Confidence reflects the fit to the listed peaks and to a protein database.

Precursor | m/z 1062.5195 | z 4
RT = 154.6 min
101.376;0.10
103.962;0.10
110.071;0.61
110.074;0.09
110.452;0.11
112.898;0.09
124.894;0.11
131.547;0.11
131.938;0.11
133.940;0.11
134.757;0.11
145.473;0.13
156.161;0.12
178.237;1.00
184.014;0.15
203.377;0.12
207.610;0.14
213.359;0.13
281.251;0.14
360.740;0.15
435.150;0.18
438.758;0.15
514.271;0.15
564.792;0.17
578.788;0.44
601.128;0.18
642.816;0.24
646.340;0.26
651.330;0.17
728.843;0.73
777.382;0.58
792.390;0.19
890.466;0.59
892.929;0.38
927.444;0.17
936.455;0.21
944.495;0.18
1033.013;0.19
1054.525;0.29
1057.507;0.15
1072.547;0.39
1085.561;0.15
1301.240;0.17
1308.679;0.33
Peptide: [TMT6plex]-DLGMMIHEQGDVIDSIEANVENAEVHVQQANQQLSR - strong
Modified residues: a TMT 6/10/11-plex tag on the N-terminus
Formula: C174[13C]4H289N52[15N]O63S2
Mass error: -2.3 ppm
Share of listed intensity explained: 43%
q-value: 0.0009
Protein match: Syntaxin-7 (STX7, A0ABI7XL53)
Organism: Felis catus
What each peak is: immonium H (110.07), b7++ (514.27), b8++ (578.79), b9++ (642.82), b4 (646.34), b11++ (728.84), b5 (777.38), b6 (890.47), y8 (944.50), y9 (1072.55), y11 (1308.68)

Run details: The analysed material came from Felis catus. The sample: material: kidney cortex. The protease here was trypsin. Spectra were acquired on Orbitrap Fusion Lumos.